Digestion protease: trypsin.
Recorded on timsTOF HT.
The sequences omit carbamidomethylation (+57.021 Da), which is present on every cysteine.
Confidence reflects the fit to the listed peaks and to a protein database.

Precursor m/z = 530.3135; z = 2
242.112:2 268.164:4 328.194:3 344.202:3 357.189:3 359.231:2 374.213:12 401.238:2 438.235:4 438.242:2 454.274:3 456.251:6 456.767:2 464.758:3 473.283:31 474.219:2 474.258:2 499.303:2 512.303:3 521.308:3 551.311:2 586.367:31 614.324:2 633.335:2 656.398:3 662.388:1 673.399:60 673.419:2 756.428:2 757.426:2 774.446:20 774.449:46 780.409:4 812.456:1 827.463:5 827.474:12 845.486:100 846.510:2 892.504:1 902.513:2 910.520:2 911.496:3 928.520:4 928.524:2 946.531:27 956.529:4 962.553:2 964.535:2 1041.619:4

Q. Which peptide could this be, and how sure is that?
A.
1) LTATSLVAQR: confident

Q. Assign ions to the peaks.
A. y8 845.486 | y6 673.399 | y4 473.283 | y5 586.367 | y9 946.531 | y7 774.446 | y3 374.213 | y8-H2O 827.474 | b3-H2O 268.164 | y9-H2O 928.520 | precursor-H2O^2 521.308 | y6-H2O^2 328.194 | y3-NH3 357.189 | y7-NH3 757.426 | b5 474.258 | internal TSLV 401.238

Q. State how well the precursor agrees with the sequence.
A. By calculation the m/z is 530.3115, which means an error of +3.8 ppm.

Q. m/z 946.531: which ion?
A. mz=946.531; ion=y9; description=the last 9 residues (TATSLVAQR), charge 1+

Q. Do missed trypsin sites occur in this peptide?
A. It has none.